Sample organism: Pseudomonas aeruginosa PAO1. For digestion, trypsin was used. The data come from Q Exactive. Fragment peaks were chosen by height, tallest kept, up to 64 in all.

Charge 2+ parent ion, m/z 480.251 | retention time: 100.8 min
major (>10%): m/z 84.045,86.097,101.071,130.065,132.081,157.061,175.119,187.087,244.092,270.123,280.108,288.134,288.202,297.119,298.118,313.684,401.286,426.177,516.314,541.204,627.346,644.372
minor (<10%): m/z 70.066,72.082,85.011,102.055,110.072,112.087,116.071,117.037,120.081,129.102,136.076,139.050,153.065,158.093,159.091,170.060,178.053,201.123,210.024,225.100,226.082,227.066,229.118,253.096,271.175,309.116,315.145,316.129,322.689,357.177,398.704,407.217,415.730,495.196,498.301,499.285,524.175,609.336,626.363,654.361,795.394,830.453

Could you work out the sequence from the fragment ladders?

Precursor neutral mass is 958.487 Da (m/z 480.251, charge state 2+).

The y series goes from the C-terminus, and its starting value is water plus a proton (19.018):
y1 175.119: +156.101 = R
y2 288.202: +113.083 = L/I
y3 401.286: +113.084 = L/I
y4 516.314: +115.028 = D
y5 644.372: +128.058 = Q
y6 830.453: +186.081 = W
Delta mass, final y ion to intact peptide (MH+): 129.04 = E

Matched peptide: EWQDLLR. Calculated mass: 958.487 Da. The mass differences alone cannot distinguish L from I.

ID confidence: firm
Annotated peaks: 516.314 y4; 644.372 y5; 175.119 y1; 401.286 y3; 298.118 b2-H2O; 288.202 y2; 627.346 y5-NH3; 101.071 immonium Q; 288.134 a2; 86.097 immonium L/I; 313.684 y5-H2O++; 84.045 immonium E-H2O; 426.177 b3-H2O; 244.092 internal QD; 541.204 b4-H2O; 626.363 y5-H2O; 159.091 immonium W; 315.145 internal WQ; 102.055 a1; 271.175 y2-NH3; 357.177 internal QDL; 322.689 y5++; 229.118 internal DL; 316.129 b2; 407.217 y6-NH3++; 499.285 y4-NH3; 158.093 y1-NH3; 830.453 y6; 415.730 y6++; 201.123 internal DL-CO; 112.087 immonium R-NH3; 498.301 y4-H2O